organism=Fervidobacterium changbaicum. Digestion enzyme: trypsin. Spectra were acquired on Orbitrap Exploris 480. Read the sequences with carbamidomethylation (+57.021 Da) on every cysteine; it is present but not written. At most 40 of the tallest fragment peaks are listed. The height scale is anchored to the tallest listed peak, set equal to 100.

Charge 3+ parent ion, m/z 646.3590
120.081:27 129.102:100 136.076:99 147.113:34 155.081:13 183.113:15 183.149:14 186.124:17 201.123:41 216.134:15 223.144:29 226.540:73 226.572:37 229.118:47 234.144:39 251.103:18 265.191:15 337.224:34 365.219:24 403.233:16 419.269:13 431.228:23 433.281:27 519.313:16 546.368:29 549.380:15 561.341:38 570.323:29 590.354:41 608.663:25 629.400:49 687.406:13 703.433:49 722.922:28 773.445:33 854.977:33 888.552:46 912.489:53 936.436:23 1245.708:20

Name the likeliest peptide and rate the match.
IDYTAKDEIGKLATALSK, probability 99%

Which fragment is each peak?
y1 = 147.113; y2 = 234.144; y5 = 519.313; y6 = 590.354; y7 = 703.433; y9 = 888.552; y12 = 1245.708; y13^2 = 687.406; y14^2 = 722.922; y15^2 = 773.445; y16^2 = 854.977; y16^3 = 570.323; y17^2 = 912.489; y17^3 = 608.663; b2 = 229.118; b8 = 936.436; y1-18 = 129.102; y2-18 = 216.134; a2 = 201.123; int GK = 186.124; imm. Y = 136.076